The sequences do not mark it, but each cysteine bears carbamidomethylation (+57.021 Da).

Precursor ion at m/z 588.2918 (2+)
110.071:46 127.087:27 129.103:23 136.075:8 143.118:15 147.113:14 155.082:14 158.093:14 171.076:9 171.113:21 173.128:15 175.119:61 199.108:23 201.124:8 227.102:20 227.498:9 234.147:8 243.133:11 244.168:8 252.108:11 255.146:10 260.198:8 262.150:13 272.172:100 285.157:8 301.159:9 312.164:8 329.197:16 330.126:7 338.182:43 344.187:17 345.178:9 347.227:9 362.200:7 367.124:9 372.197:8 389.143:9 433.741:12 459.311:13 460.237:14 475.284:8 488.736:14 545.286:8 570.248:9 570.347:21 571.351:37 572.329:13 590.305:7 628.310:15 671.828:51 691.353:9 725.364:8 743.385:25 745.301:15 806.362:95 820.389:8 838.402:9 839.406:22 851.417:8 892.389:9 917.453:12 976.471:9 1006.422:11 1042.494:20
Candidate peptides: {"SIHNTIGDYR": "98%"}
Modifications: none | Mass error: -3.4 ppm | Explained intensity: 19% | Cleavages seen: 5 of 9 | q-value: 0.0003 | Protein match: Desmoplakin (DSP, E1BKT9) | Species: Bos taurus | Neutral mass: 1174.569 Da
Fragment annotation:
imm H	110.07
imm Y	136.08
y1-17	158.09
a2	173.13
y1	175.12
b2	201.12
y5^2	312.16
b3	338.18
b8-18	820.39
b8	838.40

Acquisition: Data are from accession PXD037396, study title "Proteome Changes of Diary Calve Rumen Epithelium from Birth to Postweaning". The sample was prepared from Bos taurus. Sample details: strain: Holstein; material: rumen epithelium. The proteins were cleaved with trypsin. For these measurements the instrument was Q Exactive HF and fragmentation was done by HCD.